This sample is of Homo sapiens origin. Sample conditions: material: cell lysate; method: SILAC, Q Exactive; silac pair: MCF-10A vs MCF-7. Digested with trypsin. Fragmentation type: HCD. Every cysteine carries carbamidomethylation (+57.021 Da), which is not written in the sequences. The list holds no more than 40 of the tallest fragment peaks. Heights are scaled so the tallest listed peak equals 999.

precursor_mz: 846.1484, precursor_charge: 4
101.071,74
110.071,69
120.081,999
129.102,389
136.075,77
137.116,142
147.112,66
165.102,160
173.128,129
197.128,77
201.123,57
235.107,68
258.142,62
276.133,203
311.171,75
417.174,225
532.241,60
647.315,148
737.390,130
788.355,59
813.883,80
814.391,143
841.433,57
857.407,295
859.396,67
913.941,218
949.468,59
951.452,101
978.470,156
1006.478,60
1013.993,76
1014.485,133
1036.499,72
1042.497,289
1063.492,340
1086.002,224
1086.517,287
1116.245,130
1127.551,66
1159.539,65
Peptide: FQKENPGFDFSGAEISGNYTKGGPDFSNLEK as its M+1 isotope - 90%
PTMs: none; Chemical formula: C151H218N38O51; Share of listed intensity explained: 76%; Bond coverage: 15 of 30; Observed mass: 3380.564 Da (M+1 peak)
Peak labels: 147.112: y1, 737.390: y6, 949.468: y8, 1006.478: y9, 813.883: y15²⁺, 857.407: y16²⁺, 913.941: y17²⁺, 978.470: y18²⁺, 1013.993: y19²⁺, 1042.497: y20²⁺, 1086.002: y21²⁺, 276.133: b2, 647.315: b5, 1063.492: b9, 532.241: b9²⁺, 1159.539: b21²⁺, 129.102: y1-H2O, 258.142: y2-H2O, 173.128: int IS-CO, 201.123: int IS, 235.107: int FS, 417.174: int PGFD, 101.071: immonium Q, 120.081: immonium F, 136.075: immonium Y, 814.391: y15²⁺ iso1